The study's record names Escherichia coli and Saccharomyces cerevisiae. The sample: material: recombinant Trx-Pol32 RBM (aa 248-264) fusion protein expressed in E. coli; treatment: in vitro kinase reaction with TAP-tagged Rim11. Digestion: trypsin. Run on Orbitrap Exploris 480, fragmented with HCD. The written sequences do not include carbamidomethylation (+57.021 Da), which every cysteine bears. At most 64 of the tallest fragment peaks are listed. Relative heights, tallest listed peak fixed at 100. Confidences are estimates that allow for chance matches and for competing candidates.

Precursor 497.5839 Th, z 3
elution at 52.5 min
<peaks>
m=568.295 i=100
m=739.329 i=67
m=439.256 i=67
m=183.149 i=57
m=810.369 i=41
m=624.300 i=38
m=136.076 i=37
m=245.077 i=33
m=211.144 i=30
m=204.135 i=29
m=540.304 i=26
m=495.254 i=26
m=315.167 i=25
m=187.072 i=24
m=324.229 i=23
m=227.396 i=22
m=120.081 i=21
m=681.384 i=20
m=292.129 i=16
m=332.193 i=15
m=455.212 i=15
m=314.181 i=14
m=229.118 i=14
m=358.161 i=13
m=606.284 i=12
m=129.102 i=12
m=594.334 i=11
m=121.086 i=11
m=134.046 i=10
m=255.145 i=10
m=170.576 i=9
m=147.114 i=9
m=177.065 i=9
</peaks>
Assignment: PILDEIADEYQGK (99%)
Calculated mass: 1489.7300 Da
Mass error: -0.1 ppm
Bonds covered: 11 of 12
Protein: Thioredoxin 1 (trxA, P0AA27)
Location: 41-53
Protein's organism: Escherichia coli
Observed mass: 1489.730 Da
Order not fixed by the main ion series: P1-I2
Fragment assignments: 147.11 (y(1) +K), 204.14 (y(2) +G), 332.19 (y(3) +Q), 495.25 (y(4) +Y), 624.30 (y(5) +E), 739.33 (y(6) +D), 810.37 (y(7) +A), 211.14 (b(2) +PI), 324.23 (b(3) +L), 439.26 (b(4) +D), 568.30 (b(5) +E), 681.38 (b(6) +I), 129.10 (y(1)-H2O), 314.18 (y(3)-H2O), 315.17 (y(3)-NH3), 606.28 (y(5)-H2O), 183.15 (a(2)), 540.30 (a(5)), 187.07 (AD internal), 229.12 (LD internal), 245.08 (DE internal), 292.13 (YQ internal), 358.16 (LDE internal), 136.08 (Imm-Y)